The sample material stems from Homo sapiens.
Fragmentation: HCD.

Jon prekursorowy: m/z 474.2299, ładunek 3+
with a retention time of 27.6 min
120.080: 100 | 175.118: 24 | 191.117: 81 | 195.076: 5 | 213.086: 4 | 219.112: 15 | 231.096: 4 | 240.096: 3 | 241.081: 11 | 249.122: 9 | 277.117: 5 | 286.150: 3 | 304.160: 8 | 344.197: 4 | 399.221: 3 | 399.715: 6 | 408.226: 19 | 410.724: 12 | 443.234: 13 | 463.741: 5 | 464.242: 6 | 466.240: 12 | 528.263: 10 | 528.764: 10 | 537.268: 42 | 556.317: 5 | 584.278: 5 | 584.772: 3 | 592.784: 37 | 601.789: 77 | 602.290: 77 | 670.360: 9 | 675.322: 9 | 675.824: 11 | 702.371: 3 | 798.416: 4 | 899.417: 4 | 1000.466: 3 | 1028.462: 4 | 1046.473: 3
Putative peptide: AFEEEQNLRGN[Deamidated]L
Match confidence: 70%
Not ruled out: AFEEEQN[Deamidated]LRGNL (5%)
Too few site-determining ions to place the modification firmly.
Neutral mass: 1419.668 Da
Fragment matches, taking the likeliest candidate: 120.080: Imm-F, 191.117: a(2), 219.112: b(2), 344.197: y(6) 2+, 399.715: y(7)-NH3 2+, 408.226: y(7) 2+, 443.234: y(4)-NH3, 463.741: y(8)-H2O 2+, 464.242: y(8)-NH3 2+, 528.263: y(9)-H2O 2+, 528.764: y(9)-NH3 2+, 537.268: y(9) 2+, 556.317: y(5)-NH3, 592.784: y(10)-H2O 2+, 601.789: y(10) 2+, 602.290: y(10) 2+ M+1, 670.360: y(6)-NH3, 675.322: y(11) 2+, 675.824: y(11) 2+ M+1, 798.416: y(7)-NH3